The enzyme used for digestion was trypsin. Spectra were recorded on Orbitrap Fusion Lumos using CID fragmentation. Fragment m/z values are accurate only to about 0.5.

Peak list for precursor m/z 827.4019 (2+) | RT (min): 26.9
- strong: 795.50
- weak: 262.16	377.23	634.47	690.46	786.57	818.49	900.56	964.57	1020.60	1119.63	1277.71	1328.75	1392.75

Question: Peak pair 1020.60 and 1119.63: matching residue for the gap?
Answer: The residue matching the gap of 99.03 is valine (V), residue mass 99.07.

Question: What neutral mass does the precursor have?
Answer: 1652.789 Da, the result of (m/z minus 1.00728) times 2.

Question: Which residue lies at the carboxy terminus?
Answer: R (arginine).

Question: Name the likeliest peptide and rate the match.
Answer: {"(+229.16)-M(+15.99)SAVSQDAIEDSR": "almost certain, 99%"}

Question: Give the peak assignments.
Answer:
262.16,y2
634.47,b4
690.46,y6
964.57,b7
1020.60,y9
1119.63,y10
1392.75,b11

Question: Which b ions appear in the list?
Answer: b4, b7 and b11.

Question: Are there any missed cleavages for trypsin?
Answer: None were missed.